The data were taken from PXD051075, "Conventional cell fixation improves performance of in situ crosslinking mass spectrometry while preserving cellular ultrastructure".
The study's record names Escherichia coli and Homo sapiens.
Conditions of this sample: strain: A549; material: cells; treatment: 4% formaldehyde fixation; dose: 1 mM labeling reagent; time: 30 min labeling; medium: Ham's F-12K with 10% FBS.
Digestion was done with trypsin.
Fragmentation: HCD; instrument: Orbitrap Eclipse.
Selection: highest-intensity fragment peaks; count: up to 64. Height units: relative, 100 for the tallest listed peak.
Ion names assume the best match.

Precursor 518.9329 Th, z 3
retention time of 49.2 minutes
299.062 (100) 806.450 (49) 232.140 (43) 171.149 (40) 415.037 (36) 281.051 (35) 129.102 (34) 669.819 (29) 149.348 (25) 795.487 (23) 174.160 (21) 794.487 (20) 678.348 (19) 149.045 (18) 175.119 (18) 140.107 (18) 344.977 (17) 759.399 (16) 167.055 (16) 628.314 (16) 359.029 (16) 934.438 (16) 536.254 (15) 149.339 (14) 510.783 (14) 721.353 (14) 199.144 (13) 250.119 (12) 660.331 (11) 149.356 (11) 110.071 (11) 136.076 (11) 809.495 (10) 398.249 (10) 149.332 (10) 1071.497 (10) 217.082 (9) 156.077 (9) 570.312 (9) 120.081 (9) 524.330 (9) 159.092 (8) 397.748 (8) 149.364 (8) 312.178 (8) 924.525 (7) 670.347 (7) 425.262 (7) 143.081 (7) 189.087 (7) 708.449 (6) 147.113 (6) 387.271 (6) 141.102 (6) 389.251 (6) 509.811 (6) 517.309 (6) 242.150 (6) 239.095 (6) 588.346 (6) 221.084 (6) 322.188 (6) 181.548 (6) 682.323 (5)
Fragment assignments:
  175.119 y1
  628.314 y10++
  934.438 y8
  536.254 y9++
  721.353 y11++
  110.071 imm H
  1071.497 y9
  159.092 imm W
  389.251 y3
  517.309 y4
  588.346 y5
  682.323 b11-NH3++
Top hit: IWK[+56.0262]HGEC[+57.0215]AQTIR
Match confidence: weak
Precursor neutral mass: 1553.777 Da